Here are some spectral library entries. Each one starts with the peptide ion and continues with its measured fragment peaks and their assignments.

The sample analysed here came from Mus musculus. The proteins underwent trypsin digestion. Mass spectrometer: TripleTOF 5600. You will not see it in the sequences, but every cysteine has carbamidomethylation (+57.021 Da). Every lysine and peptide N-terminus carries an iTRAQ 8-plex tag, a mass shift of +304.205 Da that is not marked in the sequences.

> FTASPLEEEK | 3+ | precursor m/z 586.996
102.05 7 Imm-E
112.08 7
129.10 8
136.08 8
139.09 11
141.10 11
143.10 13
143.11 9
145.11 19
147.11 19
155.08 7
157.10 9
158.08 11
159.10 11
160.09 100
161.11 12
162.09 30
163.12 7
166.10 9
171.06 7
174.12 7
175.11 7
183.15 10
185.09 6
188.15 7
201.18 49
203.18 15
205.19 11
211.15 11
219.19 28
221.19 15
223.20 10
241.08 9
242.12 9
255.09 9
259.09 6
305.21 23 cleaved tag
317.15 5
317.17 7
325.19 7
340.19 12
346.20 6 y3-H2O 2+
388.29 9
419.25 8
420.23 10
450.30 7
451.32 56 y1
452.28 39 b1
452.29 9
469.30 6
491.30 7
509.30 14
535.32 19 b2-H2O
553.33 20 b2
553.35 9
562.35 15 y2-H2O
564.40 7
567.30 10
567.31 8
568.33 7
576.35 5
580.35 25 y2
580.37 10
596.38 8 a3
606.36 9 b3-H2O
621.41 11
621.45 9
623.42 6
624.36 33 b3
624.38 10
638.34 15
649.37 7
675.38 7
681.39 8
683.39 16
691.39 11 y3-H2O
693.38 64 b4-H2O
693.42 11
694.36 7
695.39 9
697.39 7
707.37 9
709.39 22 y3
709.45 9
711.39 47 b4
711.41 15
776.38 6
790.44 6 b5-H2O
796.41 9
802.43 9
838.43 8
838.46 13 y4
921.53 8 b6
921.56 7
922.54 10
925.46 18
953.53 6
1039.49 16
1048.60 6 y6
1050.58 12 b7
Estimated probability: 99%

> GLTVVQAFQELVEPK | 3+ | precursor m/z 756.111
139.09 4
141.10 7
143.10 7
145.11 8
147.11 8
155.08 4
160.09 5
162.10 4
191.12 6
200.10 5
201.18 24
203.18 8
205.19 6
213.16 4
215.12 4
215.14 4 int LT
219.19 19
223.20 4
228.13 8 int VQ
230.11 5 int QE-CO
233.13 6
240.10 6
241.08 6
243.14 4
258.11 20 int QE
276.13 16 int FQ
284.17 4
305.21 9
329.21 8
330.19 4
338.22 5
342.21 4
347.17 6 int QAF
362.23 17 b1
371.19 5 int QEL
388.15 10
405.17 4
405.19 9
429.27 4
439.20 4
441.22 8
447.32 10 a2
451.32 24 y1
459.21 5
459.24 5
475.32 23 b2
476.22 5 int AFQE
530.35 8 y2-H2O
532.34 9
547.37 5
548.37 100 y2
558.35 31
558.36 4 b3-H2O
558.38 4
560.83 5
576.35 23
576.37 32 b3
586.26 4
629.43 5
647.44 9 a4
657.42 13 b4-H2O
657.46 4
658.41 6
659.41 22 y3-H2O
675.43 56 b4
676.42 17
677.40 5
732.42 4
746.51 8 a5
774.46 5
774.50 62 b5
774.53 10
776.46 9
776.48 18 y4
791.51 5
791.55 4
874.56 5 a6
889.56 4 y5
890.58 6
901.57 4
902.54 16
902.55 14 b6
902.57 28
902.60 5
903.60 6
945.59 6
972.61 4
973.55 6
973.59 83 b7
974.65 4
1000.60 5 y6-H2O
1018.61 5 y6
1092.70 4
1120.64 12
1120.66 12 b8
1120.71 8
1129.63 5 y7-NH3
1248.75 7
1377.76 19 b10
1377.82 5
Estimated probability: 99%

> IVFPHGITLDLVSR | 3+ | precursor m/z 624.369
110.07 23 Imm-H
112.09 4
126.04 8
129.07 3
139.09 7
141.10 11
143.10 10
143.12 3
145.10 5
145.11 11
147.11 9
149.12 4
158.09 8 y1-NH3
159.10 4
160.09 6
161.11 4
162.10 4
166.06 5
171.06 25
175.12 28 y1
187.15 5
195.09 5
197.13 4
201.13 5
201.18 17
203.19 7
205.19 4
207.13 12
215.14 7
219.19 9
221.20 4
229.12 5
235.12 19
240.10 5
242.15 5
245.13 7 y2-NH3
255.15 9
258.11 3
262.15 4 y2
272.17 100
282.11 5
290.16 5
292.14 6
300.12 10
304.23 7
305.21 22 cleaved tag
308.17 4
323.22 3
330.17 14
385.21 4
388.28 4
390.30 10 a1
406.25 4
417.29 6
418.29 54 b1
434.25 51
443.24 4 int ITLD
451.32 5
474.30 29 y4
489.37 6 a2
500.27 4
515.26 5
517.36 59 b2
519.34 6
530.32 3
547.33 43
572.30 3 y5-NH3
576.34 3 b8-H2O 2+
589.32 11 y5
628.34 5
632.42 5
636.43 11 a3
637.32 3
660.42 17
663.42 5
664.43 47 b3
702.41 9 y6
732.41 4
761.47 7 b4
789.46 12
803.46 20 y7
803.48 8
804.45 3
843.42 4
870.56 5
898.52 3
898.54 6 b5
916.54 20 y8
917.50 5
955.54 6 y9-H2O
955.56 10 b6
973.56 54 y9
1001.49 5
1110.62 19
1110.62 6 y10
1120.60 6
1207.67 10 y11
1207.69 4
1397.80 5 b10
1704.00 3
Estimated probability: 99%

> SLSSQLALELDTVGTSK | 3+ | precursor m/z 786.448
110.07 9
139.09 7
141.09 6
143.10 13
145.10 5
147.11 8
159.10 6
160.09 16
185.13 5 int LA
197.13 12
199.11 5
201.18 38
201.20 5
203.18 10
205.19 9
215.13 9
216.10 8 int SQ
219.19 17
221.19 10
223.20 7
227.10 9
243.13 13 int LE
255.09 9
257.09 7
270.11 19
270.15 5
286.13 8
305.21 12 cleaved tag
312.16 9
314.18 6
323.22 11
331.21 5
340.20 8 y4-NH3 2+
358.16 6 int ELD
362.22 8
362.24 10
371.74 6
374.22 8
374.24 14
392.24 13 b1
395.22 7
418.30 7
433.16 6
433.27 8
442.21 13
447.32 10
451.32 38 y1
452.26 7
460.22 9
460.79 5
475.31 19
481.26 8
487.32 9 b2-H2O
496.30 7
505.32 19 b2
505.34 7
538.34 24 y2
548.36 20
548.38 8
574.34 7 b3-H2O
574.36 6
592.36 21 b3
639.40 16 y3
645.43 14
651.38 7
661.37 8 b4-H2O
661.40 5
678.41 8 y4-H2O
679.39 15 b4
685.46 15
696.42 88 y4
742.47 20
771.43 6
777.50 5
779.45 9 a5
789.43 18 b5-H2O
795.48 17 y5
807.45 100 b5
808.48 7
831.52 6
896.52 9 y6
902.51 7 b6-H2O
920.52 31
920.53 14 b6
920.55 20
975.52 6
975.54 8
976.53 7
977.55 6
978.53 6
990.57 7
991.57 79 b7
992.59 15
993.55 10 y7-H2O
1104.64 17 b8
1104.68 8
1124.63 8 y8
1233.67 7
1233.69 13 b9
1233.72 9
Estimated probability: 99%

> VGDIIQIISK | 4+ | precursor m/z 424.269
129.10 8
139.09 8
141.10 13
143.10 13
145.11 16
147.11 20
149.12 7
159.11 9
160.09 25
163.11 8
171.06 7
173.13 7
188.15 9
192.16 7
196.14 12
197.13 16
199.18 10
201.12 10
201.18 26
203.18 20
205.19 11
214.16 13
219.19 13
221.20 11
223.20 7
242.15 15
256.14 7
286.14 12
304.23 6
305.21 43
305.21 24 cleaved tag
318.16 5
320.17 7
322.24 5
355.23 4 int IIQ
376.28 7 a1
397.17 5
403.28 5
404.28 25 b1
404.29 10
451.31 10
451.33 16 y1
461.30 15 b2
475.32 7
504.35 9
538.35 48 y2
538.37 8
575.33 12
576.29 6
576.33 100 b3
576.36 8
577.35 7
651.44 11 y3
661.41 13 a4
689.38 4
689.40 19
689.42 43 b4
746.51 2 y4-H2O
763.52 2
764.51 7 y4
774.52 3
777.46 2
784.47 4
802.49 13 b5
802.53 6
902.58 2
930.56 12 b6
931.59 2
1056.61 2
Estimated probability: 99%

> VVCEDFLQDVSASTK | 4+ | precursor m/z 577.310
133.04 7 Imm-C(cam)
136.08 66
141.09 12
141.10 7
143.10 8
143.11 13
145.10 20
145.11 6
147.11 18
153.11 7
157.10 6
159.09 7
160.09 20
161.11 7
162.09 8
166.10 8
171.06 13
201.18 50
203.18 12
203.19 7
205.19 10
219.19 37
221.19 14
223.20 7
233.13 6
235.11 9
244.09 7
251.10 6
255.09 11
279.10 10
298.14 7
304.22 6
305.20 13
305.22 12
312.15 6
323.21 8
323.23 7
357.17 6 int LQD
362.23 5
366.14 6
376.28 6 a1
388.25 7
392.24 7
397.21 5
404.28 58 b1
405.10 6 int CED
405.12 5
405.31 6
406.26 5
418.30 7
434.26 6
450.30 6
450.33 6
451.31 100 y1
461.30 6
503.34 31 b2
522.36 20
548.38 7
551.28 7
552.36 10 y2
564.29 33
564.40 22
603.38 11
619.28 6
621.38 6 y3-H2O
635.37 7 a3
637.40 5
639.39 12 y3
643.27 7
645.42 6
663.36 33
663.39 8 b3
677.48 7
680.33 10
683.41 6
685.42 6
692.41 5 y4-H2O
710.43 6 y4
711.39 8
720.40 5
742.32 6
749.41 6
762.43 24
768.42 14
797.45 11 y5
797.49 6
800.45 5
851.47 7
890.47 5
891.47 35
891.51 8
907.45 24 b5
915.46 13
961.49 5
1026.53 10
1028.55 7
1054.52 17 b6
1054.55 10
1153.68 6
1167.61 11 b7
Estimated probability: 99%